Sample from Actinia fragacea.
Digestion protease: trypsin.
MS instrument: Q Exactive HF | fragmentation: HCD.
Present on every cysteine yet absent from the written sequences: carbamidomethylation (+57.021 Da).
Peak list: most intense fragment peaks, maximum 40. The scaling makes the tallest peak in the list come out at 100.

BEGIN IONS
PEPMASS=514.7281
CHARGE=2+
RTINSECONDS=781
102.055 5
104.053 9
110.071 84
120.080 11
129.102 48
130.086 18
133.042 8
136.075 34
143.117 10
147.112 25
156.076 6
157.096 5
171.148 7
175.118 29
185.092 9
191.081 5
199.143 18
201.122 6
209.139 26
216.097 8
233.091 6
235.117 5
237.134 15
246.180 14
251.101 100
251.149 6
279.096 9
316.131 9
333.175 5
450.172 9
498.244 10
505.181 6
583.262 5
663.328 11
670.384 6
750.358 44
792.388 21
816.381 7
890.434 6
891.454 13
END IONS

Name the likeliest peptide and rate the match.
DYSSNTDVK
How sure: 0.99

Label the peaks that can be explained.
129.102: y1-H2O, 130.086: y1-NH3, 136.075: imm(Y), 147.112: y1, 246.180: y2, 251.101: a2, 279.096: b2, 663.328: y6, 750.358: y7

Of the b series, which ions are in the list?
b2.

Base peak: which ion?
m/z 251.101 is due to a2, that is, the first 2 residues (DY), charge 1+, minus CO.

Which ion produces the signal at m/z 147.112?
The signal at m/z 147.112 is annotated y1: the last residue (K), charge 1+.